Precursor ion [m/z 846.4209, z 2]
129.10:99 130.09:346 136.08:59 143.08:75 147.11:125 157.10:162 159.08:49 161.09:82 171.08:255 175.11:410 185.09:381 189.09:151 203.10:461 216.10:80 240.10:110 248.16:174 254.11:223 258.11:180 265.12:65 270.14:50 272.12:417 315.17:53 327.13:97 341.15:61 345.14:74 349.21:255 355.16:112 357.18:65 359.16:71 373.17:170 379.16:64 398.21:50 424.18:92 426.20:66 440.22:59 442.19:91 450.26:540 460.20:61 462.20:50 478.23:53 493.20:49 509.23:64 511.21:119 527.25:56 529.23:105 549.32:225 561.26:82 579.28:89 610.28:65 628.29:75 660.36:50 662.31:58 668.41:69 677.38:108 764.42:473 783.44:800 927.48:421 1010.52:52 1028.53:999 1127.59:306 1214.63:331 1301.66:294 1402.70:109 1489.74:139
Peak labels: y1 +K = 147.11, y2 +T = 248.16, y3 +T = 349.21, y4 +T = 450.26, y5 +V = 549.32, y6 +Q = 677.38, y7 +S = 764.42, y8 +Y = 927.48, y9 +T = 1028.53, y10 +V = 1127.59, y11 +S = 1214.63, y12 +S = 1301.66, y13 +T = 1402.70, y14 +S = 1489.74, b2 +TT = 203.10, y1-H2O = 129.10, y1-NH3 = 130.09, y6-NH3 = 660.36, y9-H2O = 1010.52, b2-H2O = 185.09, b3-H2O = 272.12, b4-H2O = 373.17, b5-H2O = 460.20, a2 = 175.11, int(TS-CO) = 161.09, int(TS-H2O) = 171.08, int(TS) = 189.09, int(SQ) = 216.10, int(TY) = 265.12, int(SQV) = 315.17, int(YSQ) = 379.16, int(YSQV) = 478.23, imm Y = 136.08
Plausible peptides: {"TTSTSSVTYSQVTTTK": "almost certain"}
Mods: none | Molecular formula: C70H118N18O30 | Monoisotopic mass: 1690.8261 Da | Mass error: +0.7 ppm | Intensity explained: 70% | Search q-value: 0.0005 | Neutral mass: 1690.827 Da

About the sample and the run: Species listed for the study: Spodoptera frugiperda and Trichoplusia ni. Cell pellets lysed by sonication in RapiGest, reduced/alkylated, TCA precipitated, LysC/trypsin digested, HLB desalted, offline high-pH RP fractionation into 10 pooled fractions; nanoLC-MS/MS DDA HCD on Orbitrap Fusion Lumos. Sample conditions: strain: Sf21; material: cells; extract: tryptic peptides, high pH reversed-phase prefractionated; method: MaxQuant Andromeda peak list, HCD FTMS. The protease used was trypsin. Multiply charged fragments may be listed at their singly charged m/z, since the data were charge-deconvoluted.